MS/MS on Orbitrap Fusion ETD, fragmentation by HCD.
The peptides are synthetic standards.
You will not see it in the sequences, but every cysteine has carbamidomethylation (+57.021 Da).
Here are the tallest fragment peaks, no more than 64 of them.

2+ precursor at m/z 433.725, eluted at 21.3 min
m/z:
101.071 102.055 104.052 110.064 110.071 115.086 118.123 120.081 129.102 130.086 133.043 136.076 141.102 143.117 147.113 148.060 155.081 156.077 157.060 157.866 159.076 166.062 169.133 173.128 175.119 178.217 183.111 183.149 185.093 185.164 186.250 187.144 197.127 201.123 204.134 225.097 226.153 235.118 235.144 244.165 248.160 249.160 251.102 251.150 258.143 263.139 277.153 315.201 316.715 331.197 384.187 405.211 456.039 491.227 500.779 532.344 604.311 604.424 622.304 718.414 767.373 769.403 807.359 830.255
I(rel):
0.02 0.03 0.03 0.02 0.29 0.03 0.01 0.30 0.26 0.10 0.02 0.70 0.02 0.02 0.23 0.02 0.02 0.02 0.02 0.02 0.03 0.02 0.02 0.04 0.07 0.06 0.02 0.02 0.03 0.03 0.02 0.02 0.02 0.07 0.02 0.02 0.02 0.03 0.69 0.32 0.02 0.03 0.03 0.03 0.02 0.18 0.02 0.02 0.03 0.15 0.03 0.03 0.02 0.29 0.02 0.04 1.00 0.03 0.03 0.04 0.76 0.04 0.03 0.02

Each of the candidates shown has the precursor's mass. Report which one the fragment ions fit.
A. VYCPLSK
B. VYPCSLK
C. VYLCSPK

Pick C, VYLCSPK. The matched b and y ions number 5 for A, 5 for B and 8 for C.

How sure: very high
Identified fragments:
- 129.102: y1-18
- 130.086: y1-17
- 133.043: immonium C(cam)
- 136.076: immonium Y
- 147.113: y1
- 185.093: int(SP)
- 226.153: y2-18
- 235.144: a2
- 244.165: y2
- 249.160: int(YL-28)
- 263.139: b2
- 277.153: int(YL)
- 331.197: y3
- 384.187: y6^2
- 491.227: y4
- 604.311: y5
- 767.373: y6